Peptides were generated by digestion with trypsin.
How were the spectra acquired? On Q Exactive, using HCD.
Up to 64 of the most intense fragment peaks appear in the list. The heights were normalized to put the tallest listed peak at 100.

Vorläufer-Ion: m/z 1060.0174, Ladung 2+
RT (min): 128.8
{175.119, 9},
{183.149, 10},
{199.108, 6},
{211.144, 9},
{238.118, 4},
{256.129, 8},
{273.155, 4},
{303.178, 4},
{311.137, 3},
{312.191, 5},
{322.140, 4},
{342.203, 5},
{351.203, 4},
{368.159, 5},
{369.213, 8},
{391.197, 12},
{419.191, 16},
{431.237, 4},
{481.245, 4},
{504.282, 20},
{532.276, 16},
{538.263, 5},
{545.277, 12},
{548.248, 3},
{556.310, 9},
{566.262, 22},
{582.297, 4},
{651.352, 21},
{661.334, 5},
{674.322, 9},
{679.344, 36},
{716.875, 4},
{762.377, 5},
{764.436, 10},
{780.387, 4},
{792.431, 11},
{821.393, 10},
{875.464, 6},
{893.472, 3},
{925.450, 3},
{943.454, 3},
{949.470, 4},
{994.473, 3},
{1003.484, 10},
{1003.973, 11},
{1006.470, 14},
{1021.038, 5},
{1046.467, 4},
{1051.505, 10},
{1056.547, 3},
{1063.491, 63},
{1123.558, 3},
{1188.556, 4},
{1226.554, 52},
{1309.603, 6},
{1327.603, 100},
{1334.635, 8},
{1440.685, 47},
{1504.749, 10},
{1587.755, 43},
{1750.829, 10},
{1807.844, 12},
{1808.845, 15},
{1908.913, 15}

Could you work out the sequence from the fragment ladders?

The precursor is at m/z 1060.0174, its charge is 2+, and its neutral mass is 2118.020 Da.

y series, C-terminal end first, starting from the mass of water plus a proton (19.018):
y1 175.119: +156.101 = R
y2 303.178: +128.059 = Q
y3 431.237: +128.059 = Q
y4 545.277: +114.040 = N
y5 674.322: +129.045 = E
y6 821.393: +147.071 = F
y8 1006.470: +185.077 = a mass that would fit A + N, or G + Q
y9 1063.491: +57.021 = G
y10 1226.554: +163.063 = Y
y11 1327.603: +101.049 = T
y12 1440.685: +113.082 = L/I
y13 1587.755: +147.070 = F
y14 1750.829: +163.074 = Y
y15 1807.844: +57.015 = G
From the last y ion to the whole peptide (MH+): 311.18 = a gap, not read here

b fragments, read from the N-terminus, starting with one proton (1.007):
b2 211.144: +210.137 = a mass that would fit L/I + P
b3 312.191: +101.047 = T
b4 369.213: +57.022 = G
b5 532.276: +163.063 = Y
b6 679.344: +147.068 = F
b7 792.431: +113.087 = L/I
b8 893.472: +101.041 = T
b9 1056.547: +163.075 = Y

What the steps support is [210.137]TGYFLTYG[185.077]FENQQR; they leave the rest open. Mass does not tell L from I, so L stands for either.

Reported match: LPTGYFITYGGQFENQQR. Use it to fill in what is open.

210.137: LP, 210.137 by calculation
185.077: GQ, 185.080 by calculation
The peptide's calculated mass is 2118.017 Da.

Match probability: 0.99
What each peak is:
mz,ion
175.119,y1
183.149,a2
199.108,internal PT
211.144,b2
238.118,internal PTG-18
256.129,internal PTG
303.178,y2
311.137,internal YF
312.191,b3
322.140,internal TGY
351.203,b4-18
368.159,internal GYF
369.213,b4
419.191,internal PTGY
431.237,y3
481.245,internal GYFI
504.282,a5
532.276,b5
545.277,y4
566.262,internal PTGYF
651.352,a6
661.334,b6-18
674.322,y5
679.344,b6
764.436,a7
792.431,b7
821.393,y6
875.464,b8-18
893.472,b8
994.473,y17-18^2+
1003.484,y17^2+
1006.470,y8
1046.467,y9-17
1051.505,parent-17^2+
1056.547,b9
1063.491,y9
1226.554,y10
1309.603,y11-18
1327.603,y11
1440.685,y12
1587.755,y13
1750.829,y14
1807.844,y15
1808.845,y15 13C